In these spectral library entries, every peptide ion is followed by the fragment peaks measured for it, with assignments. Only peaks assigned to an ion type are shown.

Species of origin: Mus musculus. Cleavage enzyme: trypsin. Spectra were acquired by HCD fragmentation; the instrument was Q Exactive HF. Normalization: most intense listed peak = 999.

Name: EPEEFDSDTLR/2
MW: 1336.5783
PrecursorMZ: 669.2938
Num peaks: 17
120.081 992 imm F
175.119 944 y1
187.144 245 int TL-CO
199.108 280 a2
209.092 637 b2-H2O
215.139 278 int TL
241.082 790 int EE-H2O
259.094 741 int EE
288.204 263 y2
338.135 680 b3-H2O
389.250 578 y3
504.279 248 y4
591.310 888 y5
706.337 999 y6
853.405 814 y7
982.452 328 y8
1111.490 231 y9
ID confidence: 0.99

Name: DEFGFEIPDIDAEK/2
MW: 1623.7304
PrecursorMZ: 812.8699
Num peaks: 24
120.081 999 imm F
129.102 161 y1-H2O
147.113 111 y1
177.102 159 int FG-CO
205.097 165 int FG
213.087 152 int PD
217.081 329 a2
245.077 602 b2
249.123 74 int EF-CO
277.118 161 int EF
326.170 95 int IPD
334.140 88 int EFG
392.144 99 b3
441.198 160 int PDID
449.167 135 b4
462.219 169 y4
481.208 99 int EFGF
512.235 82 int PDIDA
575.303 190 y5
641.278 108 int PDIDAE
787.383 849 y7
900.464 196 y8
1029.509 126 y9
1233.601 95 y11
ID confidence: 0.99